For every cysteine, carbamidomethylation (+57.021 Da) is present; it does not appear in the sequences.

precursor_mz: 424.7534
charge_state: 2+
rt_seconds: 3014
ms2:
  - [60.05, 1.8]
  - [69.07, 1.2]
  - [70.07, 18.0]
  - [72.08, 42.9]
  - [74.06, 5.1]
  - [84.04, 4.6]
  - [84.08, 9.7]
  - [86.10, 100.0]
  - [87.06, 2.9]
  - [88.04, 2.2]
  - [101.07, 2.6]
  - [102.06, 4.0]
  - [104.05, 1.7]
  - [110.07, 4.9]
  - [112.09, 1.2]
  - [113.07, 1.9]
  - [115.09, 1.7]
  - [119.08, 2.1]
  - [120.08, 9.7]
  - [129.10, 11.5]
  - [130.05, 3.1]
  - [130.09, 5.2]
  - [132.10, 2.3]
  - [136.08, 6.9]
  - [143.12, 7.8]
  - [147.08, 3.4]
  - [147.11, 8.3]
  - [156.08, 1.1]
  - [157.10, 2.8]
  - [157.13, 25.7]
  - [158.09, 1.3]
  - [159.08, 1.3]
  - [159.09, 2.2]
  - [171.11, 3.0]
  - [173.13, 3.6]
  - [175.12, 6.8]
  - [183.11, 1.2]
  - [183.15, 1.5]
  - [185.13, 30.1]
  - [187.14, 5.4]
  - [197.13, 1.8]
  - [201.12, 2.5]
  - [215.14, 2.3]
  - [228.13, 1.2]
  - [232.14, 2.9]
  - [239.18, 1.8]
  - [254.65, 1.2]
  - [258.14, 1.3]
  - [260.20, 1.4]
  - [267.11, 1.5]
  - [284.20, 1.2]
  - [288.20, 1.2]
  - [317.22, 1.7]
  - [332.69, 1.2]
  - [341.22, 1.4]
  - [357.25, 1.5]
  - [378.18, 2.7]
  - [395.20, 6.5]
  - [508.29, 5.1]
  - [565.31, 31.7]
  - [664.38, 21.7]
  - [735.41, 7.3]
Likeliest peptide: LAVGLYGR
Assignment confidence: almost certain, 99%
Not ruled out: none found
Mods: none
Monoisotopic mass: 847.4916 Da
Mass error: +0.8 ppm
Intensity explained: 71%
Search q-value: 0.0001
Source protein: Clathrin heavy chain (GL50803_00102108, A8B515)
Residues: 1742-1749
Order taken from the database: none
Peak labels: 72.08 imm V, 86.10 imm L/I, 112.09 imm R-NH3, 129.10 internal VG-CO, 136.08 imm Y, 143.12 internal AV-CO, 157.10 internal VG, 157.13 a2+, 158.09 y1-NH3+, 171.11 internal AV, 175.12 y1+, 185.13 b2+, 228.13 internal AVG, 232.14 y2+, 254.65 y4++, 284.20 b3+, 332.69 y6++, 341.22 b4+, 378.18 y3-NH3+, 395.20 y3+, 508.29 y4+, 565.31 y5+, 664.38 y6+, 735.41 y7+

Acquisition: Biological source: Giardia lamblia ATCC 50803. Sample conditions: material: trophozoite cells; medium: TYI-S-33; strain: WB-C6; genotype: parental, metronidazole sensitive. Protein digestion was performed with trypsin. The spectra come from Q Exactive Plus, and fragmentation was by HCD.